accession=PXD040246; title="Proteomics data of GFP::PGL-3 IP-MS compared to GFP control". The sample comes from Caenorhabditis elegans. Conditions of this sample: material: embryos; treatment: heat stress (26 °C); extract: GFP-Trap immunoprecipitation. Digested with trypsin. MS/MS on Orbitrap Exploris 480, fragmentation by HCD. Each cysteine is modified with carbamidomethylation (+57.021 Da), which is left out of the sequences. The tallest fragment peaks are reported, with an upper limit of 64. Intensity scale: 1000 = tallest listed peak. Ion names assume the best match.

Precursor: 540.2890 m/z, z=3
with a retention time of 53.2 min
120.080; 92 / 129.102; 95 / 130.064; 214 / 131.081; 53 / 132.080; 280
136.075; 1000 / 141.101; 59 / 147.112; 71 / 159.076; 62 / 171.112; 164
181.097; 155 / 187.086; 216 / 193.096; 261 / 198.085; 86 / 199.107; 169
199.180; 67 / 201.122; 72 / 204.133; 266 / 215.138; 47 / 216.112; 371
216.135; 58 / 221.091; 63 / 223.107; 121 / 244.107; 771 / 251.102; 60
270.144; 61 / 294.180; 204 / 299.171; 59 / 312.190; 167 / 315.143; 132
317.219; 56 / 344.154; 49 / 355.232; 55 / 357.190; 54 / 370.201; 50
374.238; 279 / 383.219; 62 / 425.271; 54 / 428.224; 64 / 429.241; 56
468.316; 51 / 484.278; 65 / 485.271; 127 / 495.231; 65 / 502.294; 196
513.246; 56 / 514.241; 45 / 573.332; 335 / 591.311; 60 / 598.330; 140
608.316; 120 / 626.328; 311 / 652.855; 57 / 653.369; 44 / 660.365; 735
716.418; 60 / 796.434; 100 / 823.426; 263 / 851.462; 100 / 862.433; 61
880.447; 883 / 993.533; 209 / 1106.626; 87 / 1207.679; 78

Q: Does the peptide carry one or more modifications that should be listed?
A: No, none.

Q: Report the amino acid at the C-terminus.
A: Lysine [K].

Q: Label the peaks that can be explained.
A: y1-H2O at 129.102 | SA-CO internal at 131.081 | imm(Y) at 136.075 | y1 at 147.112 | SA internal at 159.076 | LG internal at 171.112 | PT-H2O internal at 181.097 | GY-CO internal at 193.096 | PT internal at 199.107 | y2 at 204.133 | TL internal at 215.138 | a2 at 216.112 | GY internal at 221.091 | YS-CO internal at 223.107 | b2 at 244.107 | YS internal at 251.102 | APT internal at 270.144 | PTL-H2O internal at 294.180 | QGL internal at 299.171 | PTL internal at 312.190 | b3 at 315.143 | y3 at 317.219 | SAQG internal at 344.154 | y4 at 374.238 | PTLL internal at 425.271 | y5-NH3 at 485.271 | b5-H2O at 495.231 | y5 at 502.294 | b5 at 513.246 | y6 at 573.332 | a6 at 598.330 | b6-H2O at 608.316 | b6 at 626.328 | y13^2 at 652.855 | y7 at 660.365 | b8 at 796.434 | y8 at 823.426 | y9-H2O at 862.433 | y9 at 880.447 | y10 at 993.533 | y11 at 1106.626 | y12 at 1207.679

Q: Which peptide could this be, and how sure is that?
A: GWAPTLLGYSAQGLGK
Certainty: confident

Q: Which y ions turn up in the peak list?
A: y1, y2, y3, y4, y5, y6, y7, y8, y9, y10, y11, y12 and y13.

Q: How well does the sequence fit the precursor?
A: We calculate m/z 540.2911, so the error is -3.9 ppm.

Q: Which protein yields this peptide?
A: Phosphate carrier protein, mitochondrial (F01G4.6, P40614), residues 100 to 115; number of other genes with the same peptide: 1.